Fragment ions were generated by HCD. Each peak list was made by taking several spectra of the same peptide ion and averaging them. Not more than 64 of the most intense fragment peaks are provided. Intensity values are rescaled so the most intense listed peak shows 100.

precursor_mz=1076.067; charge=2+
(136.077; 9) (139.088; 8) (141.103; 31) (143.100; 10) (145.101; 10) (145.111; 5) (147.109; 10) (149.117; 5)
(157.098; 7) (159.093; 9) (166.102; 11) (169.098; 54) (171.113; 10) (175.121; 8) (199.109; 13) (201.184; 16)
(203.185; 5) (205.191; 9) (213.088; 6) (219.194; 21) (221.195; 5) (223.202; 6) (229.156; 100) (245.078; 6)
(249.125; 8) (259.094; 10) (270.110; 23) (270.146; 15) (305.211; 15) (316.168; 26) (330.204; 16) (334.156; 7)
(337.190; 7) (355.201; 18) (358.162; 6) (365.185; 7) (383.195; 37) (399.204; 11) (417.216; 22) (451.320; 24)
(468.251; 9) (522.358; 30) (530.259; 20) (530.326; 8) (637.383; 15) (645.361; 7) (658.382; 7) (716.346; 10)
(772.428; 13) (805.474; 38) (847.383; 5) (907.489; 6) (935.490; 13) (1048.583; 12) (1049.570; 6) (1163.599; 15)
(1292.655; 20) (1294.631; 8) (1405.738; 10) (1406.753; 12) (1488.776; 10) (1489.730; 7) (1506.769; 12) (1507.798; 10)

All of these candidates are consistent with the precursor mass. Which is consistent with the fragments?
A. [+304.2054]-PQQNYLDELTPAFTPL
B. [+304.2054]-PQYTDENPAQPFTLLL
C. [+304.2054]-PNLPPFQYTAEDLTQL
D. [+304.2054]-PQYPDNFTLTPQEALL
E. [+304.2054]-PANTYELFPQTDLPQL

A; [+304.2054]-PQQNYLDELTPAFTPL.

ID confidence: confident, 99%
Assignments: Y immonium (136.077), y2 (229.156), int. TPA (270.146), intact tag (305.211), int. PAF (316.168), y3 (330.204), int. LDE (358.162), int. TPAF (417.216), b2 (530.326), y6 (645.361), b3 (658.382), b4 (772.428), a5 (907.489), b5 (935.490), b6 (1048.583), b6+i (1049.570), b7 (1163.599), b8 (1292.655), b9 (1405.738), b9+i (1406.753), b10-H2O (1488.776), b10-NH3 (1489.730), b10 (1506.769)